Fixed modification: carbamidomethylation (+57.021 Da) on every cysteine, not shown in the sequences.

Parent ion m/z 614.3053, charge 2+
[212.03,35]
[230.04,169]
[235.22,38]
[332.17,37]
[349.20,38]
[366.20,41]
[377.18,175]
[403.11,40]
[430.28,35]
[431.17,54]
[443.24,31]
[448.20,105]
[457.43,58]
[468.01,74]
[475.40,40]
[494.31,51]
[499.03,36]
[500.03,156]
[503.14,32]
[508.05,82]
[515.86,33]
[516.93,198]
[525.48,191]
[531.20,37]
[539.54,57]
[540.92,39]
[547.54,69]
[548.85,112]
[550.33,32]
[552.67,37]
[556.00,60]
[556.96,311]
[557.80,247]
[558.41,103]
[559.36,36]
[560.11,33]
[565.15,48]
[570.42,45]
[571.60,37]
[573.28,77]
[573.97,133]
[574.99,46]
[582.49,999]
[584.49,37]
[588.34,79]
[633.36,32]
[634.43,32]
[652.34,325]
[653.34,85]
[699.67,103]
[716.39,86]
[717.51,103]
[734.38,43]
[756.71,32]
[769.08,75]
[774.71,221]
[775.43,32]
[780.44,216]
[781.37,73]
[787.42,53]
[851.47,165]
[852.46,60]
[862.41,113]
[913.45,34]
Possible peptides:
1. DNFAKGTKSM[Oxidation]L	0.99
Modified residues: oxidation on M10
Molecular formula: C52H86N14O18S
Calculated monoisotopic mass: 1226.5965 Da
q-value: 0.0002
Measured neutral mass: 1226.596 Da
Residues whose order the peaks leave open: S9-M10
Fragment annotation: 212.03 -> b2-18; 230.04 -> b2; 366.20 -> y3; 377.18 -> b3; 430.28 -> b4-18; 431.17 -> b4-17; 448.20 -> b4; 494.31 -> y4; 500.03 -> y9^2; 548.85 -> b10^2; 556.96 -> y10^2; 633.36 -> b6; 634.43 -> y6-18; 652.34 -> y6; 653.34 -> y6 isotope; 716.39 -> b7-18; 734.38 -> b7; 780.44 -> y7; 781.37 -> y7 isotope; 851.47 -> y8; 852.46 -> y8 isotope; 862.41 -> b8

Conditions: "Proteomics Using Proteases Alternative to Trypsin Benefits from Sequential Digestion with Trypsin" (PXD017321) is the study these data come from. Sample from Schizosaccharomyces pombe OY26. Recorded for this sample: strain: oy26; material: whole cell lysate; extract: in-gel digest with AspN. Enzyme used for proteolysis: Asp-N. Instrument: LTQ Orbitrap Elite; fragmentation: CID. Expect fragment mass errors of up to 0.5 m/z.